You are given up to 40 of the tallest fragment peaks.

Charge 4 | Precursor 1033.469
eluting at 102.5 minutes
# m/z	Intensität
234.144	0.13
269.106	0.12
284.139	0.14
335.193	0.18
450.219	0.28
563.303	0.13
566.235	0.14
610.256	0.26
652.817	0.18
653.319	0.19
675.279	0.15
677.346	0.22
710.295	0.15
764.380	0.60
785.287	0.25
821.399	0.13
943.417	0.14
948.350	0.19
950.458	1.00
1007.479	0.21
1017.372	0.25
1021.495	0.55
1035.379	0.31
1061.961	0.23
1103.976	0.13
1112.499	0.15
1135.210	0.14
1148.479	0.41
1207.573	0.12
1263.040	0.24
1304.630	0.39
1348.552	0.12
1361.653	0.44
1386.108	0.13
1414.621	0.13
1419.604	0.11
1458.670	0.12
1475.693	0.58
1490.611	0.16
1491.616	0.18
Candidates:
* HMNADTDYSIAEAAFNK[Carbamidomethyl]GETAM[Oxidation]TINGPWAWSNIDTSK (confidence 50%)
* HMNADTDYSIAEAAFNKGE[Carbamidomethyl]TAM[Oxidation]TINGPWAWSNIDTSK (confidence 20%)
The fragments leave the site open.
Peaks accounted for (top candidate):
| m/z | ion |
|---|---|
| 234.144 | y2 |
| 269.106 | b2 |
| 284.139 | PW internal |
| 335.193 | y3 |
| 450.219 | y4 |
| 563.303 | y5 |
| 610.256 | b11^2 |
| 652.817 | y11^2 |
| 653.319 | y11^2 13C |
| 677.346 | y6 |
| 710.295 | b13^2 |
| 764.380 | y7 |
| 785.287 | b7 |
| 948.350 | b8 |
| 950.458 | y8 |
| 1017.372 | b9-H2O |
| 1021.495 | y9 |
| 1035.379 | b9 |
| 1061.961 | b19^2 |
| 1103.976 | b20-NH3^2 |
| 1207.573 | y10 |
| 1263.040 | b23-H2O^2 |
| 1304.630 | y11 |
| 1348.552 | b12 |
| 1361.653 | y12 |
| 1458.670 | y13-NH3 |
| 1475.693 | y13 |
| 1490.611 | b14 |
| 1491.616 | b14 13C |

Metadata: The material is from Homo sapiens. Experimental condition: material: recombinant DNMT3A1 (1-427) in complex with H3Kc36me2 nucleosomes; treatment: EDC/sulfo-NHS cross-linking; extract: gel bands above DNMT3A1 1-427, tryptic digest. Digested with trypsin. MS used: Orbitrap Fusion Lumos.